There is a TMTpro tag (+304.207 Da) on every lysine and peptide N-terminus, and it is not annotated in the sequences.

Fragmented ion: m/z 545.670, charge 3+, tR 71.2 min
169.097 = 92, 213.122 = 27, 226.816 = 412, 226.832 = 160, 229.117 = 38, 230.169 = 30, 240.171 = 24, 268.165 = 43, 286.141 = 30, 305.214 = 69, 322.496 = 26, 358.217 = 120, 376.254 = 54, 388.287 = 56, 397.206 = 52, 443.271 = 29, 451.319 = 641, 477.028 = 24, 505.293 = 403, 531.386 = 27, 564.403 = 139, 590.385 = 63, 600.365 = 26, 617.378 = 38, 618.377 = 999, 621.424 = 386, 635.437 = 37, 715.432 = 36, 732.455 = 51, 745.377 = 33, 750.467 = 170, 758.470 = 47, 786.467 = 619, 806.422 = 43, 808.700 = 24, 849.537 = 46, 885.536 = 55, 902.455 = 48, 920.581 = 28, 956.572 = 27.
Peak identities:
mz,ion
169.097,int PA
229.117,int VE
268.165,int PAV
286.141,int VEG
305.214,intact tag
376.254,b1+
397.206,int PAVE
451.319,y1+
505.293,b2+
564.403,y2+
590.385,a3+
600.365,b3-H2O+
618.377,b3+
621.424,y3+
715.432,b4+
732.455,y4-H2O+
750.467,y4+
758.470,a5+
786.467,b5+
849.537,y5+
885.536,b6+
920.581,y6+
Hits:
* AEIPAVEGLK (confident)
Modified residues: only the fixed ones
Formula: C62[13C]14H129N13[15N]4O21
Theoretical neutral mass: 1633.9900 Da
Explained intensity: 77%
Backbone bonds with an ion: 9 of 9
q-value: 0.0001
Observed mass: 1633.988 Da
Order not shown by the fragments: none

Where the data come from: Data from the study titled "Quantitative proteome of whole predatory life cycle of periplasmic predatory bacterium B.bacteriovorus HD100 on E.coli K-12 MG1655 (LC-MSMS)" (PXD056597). Organism: Bdellovibrio bacteriovorus HD100. Sample details: strain: HD100 and K-12 MG1655; material: cell pellet; genotype: wild type; medium: Ca/HEPES buffer. The proteins had been digested by trypsin. What were the spectra measured on? Orbitrap Fusion Lumos.